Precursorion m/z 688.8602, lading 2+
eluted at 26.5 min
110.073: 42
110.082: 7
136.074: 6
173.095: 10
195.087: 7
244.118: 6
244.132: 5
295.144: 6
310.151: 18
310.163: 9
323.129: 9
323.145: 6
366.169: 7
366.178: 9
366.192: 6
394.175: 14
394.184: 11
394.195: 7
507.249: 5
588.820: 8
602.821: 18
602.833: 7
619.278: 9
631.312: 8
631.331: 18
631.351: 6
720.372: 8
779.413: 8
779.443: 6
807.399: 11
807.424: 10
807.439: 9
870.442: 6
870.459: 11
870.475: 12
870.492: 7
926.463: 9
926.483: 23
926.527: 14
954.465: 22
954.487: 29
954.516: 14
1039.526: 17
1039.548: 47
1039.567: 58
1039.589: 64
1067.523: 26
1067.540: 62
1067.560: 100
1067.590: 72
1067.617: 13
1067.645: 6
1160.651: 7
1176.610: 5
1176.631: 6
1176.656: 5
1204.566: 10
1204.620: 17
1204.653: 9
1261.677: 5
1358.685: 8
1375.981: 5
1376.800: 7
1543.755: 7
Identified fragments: [(173.095, "y2 +GP"), (310.151, "y3 +H"), (870.459, "y8"), (323.129, "b4"), (394.175, "b5 +A"), (507.249, "b6 +L"), (720.372, "b8 +GR"), (807.399, "b9 +S"), (954.487, "b10 +F"), (1067.560, "b11 +L"), (1204.620, "b12 +H"), (602.821, "b12 2+"), (631.331, "b13 2+ +G"), (366.178, "a5"), (779.413, "a9"), (926.483, "a10"), (1039.567, "a11"), (1176.631, "a12"), (110.073, "immonium H")]
Interpretation: [Gln->pyro-Glu]-QGGPALGRSFLHGP (confidence 99%)
Mods: cyclisation to pyroglutamate on the N-terminus
Chemical formula: C62H93N19O17
Calculated monoisotopic mass: 1375.6997 Da
Precursor error: +4.5 ppm
Share of listed intensity explained: 41%
Cleavages seen: 9 of 13
Source protein: CD70 antigen (CD70, P32970)
Residues: 76-89

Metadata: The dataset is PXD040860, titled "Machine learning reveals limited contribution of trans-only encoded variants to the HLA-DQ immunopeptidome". The sample derives from Homo sapiens. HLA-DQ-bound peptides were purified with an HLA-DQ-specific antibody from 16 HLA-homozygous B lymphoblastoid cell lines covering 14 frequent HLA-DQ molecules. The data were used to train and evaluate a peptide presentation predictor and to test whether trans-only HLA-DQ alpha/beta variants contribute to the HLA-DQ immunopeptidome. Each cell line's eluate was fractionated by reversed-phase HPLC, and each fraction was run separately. Sample conditions: run type: fraction series; strain: IHW09043; material: HLA-homozygous B lymphoblastoid cells; medium: RPMI with 15% fetal bovine serum and sodium pyruvate; extract: HLA-DQ-bound peptides (SPVL3 antibody affinity eluate); fraction: RP-HPLC fraction 22. Protease: none. The experiment used TripleTOF 5600 as its mass spectrometer.